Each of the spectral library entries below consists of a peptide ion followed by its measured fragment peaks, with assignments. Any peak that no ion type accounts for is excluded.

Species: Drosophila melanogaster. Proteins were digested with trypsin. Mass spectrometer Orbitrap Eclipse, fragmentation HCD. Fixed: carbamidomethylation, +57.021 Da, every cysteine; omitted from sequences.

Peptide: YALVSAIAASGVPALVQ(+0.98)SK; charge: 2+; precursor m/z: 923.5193
(159.076 | 8) internal SA
(169.097 | 9) internal PA
(197.128 | 14) internal VP
(234.145 | 8) y_2
(235.108 | 37) b_2
(240.134 | 10) internal VSA-H2O
(258.145 | 8) internal VSA
(282.181 | 17) internal PAL
(315.166 | 15) internal ASGV
(325.187 | 8) internal GVPA
(343.197 | 8) internal SAIA
(345.176 | 12) y_3-H2O
(348.191 | 35) b_3
(363.188 | 9) y_3
(381.249 | 7) internal VPAL
(462.256 | 14) y_4
(510.293 | 11) internal PALVQ(+0.98)
(575.339 | 8) y_5
(587.319 | 9) b_6-H2O
(605.328 | 16) b_6
(743.429 | 100) y_7
(842.498 | 9) y_8
(899.518 | 22) y_9
(986.548 | 34) y_10
(1057.586 | 36) y_11
(1128.623 | 45) y_12
(1241.707 | 17) y_13
(1312.739 | 7) y_14
(1313.740 | 8) y_14 iso1
(1399.776 | 17) y_15
Confidence in the match: 99%

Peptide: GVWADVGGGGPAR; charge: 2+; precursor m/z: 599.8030
(129.102 | 100) a_2
(159.092 | 41) Imm-W
(175.119 | 19) y_1
(343.176 | 9) b_3
(373.151 | 12) internal WAD
(514.272 | 9) y_6
(571.294 | 54) y_7
(670.363 | 21) y_8
(785.390 | 38) y_9
(856.425 | 33) y_10
(1042.506 | 8) y_11
Confidence in the match: 99%

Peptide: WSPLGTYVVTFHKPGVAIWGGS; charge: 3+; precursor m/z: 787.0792
(159.092 | 100) Imm-W
(202.082 | 17) y_3-H2O
(228.134 | 16) internal GVA
(246.123 | 19) a_2
(268.166 | 18) internal PLG
(274.119 | 25) b_2
(341.217 | 12) internal GVAI
(369.213 | 13) internal PLGT
(406.173 | 37) y_4
(421.208 | 18) internal GTYV
(631.344 | 27) internal PLGTYV
(843.433 | 39) y_9
(938.490 | 32) y_18^2
(971.532 | 18) y_10
(995.032 | 12) y_19^2
(1043.558 | 47) y_20^2
(1087.077 | 12) y_21^2
(1087.579 | 19) y_21^2 iso1
(1108.592 | 24) y_11
(1255.654 | 13) y_12
(1356.704 | 27) y_13
(1455.773 | 18) y_14
Confidence in the match: 99%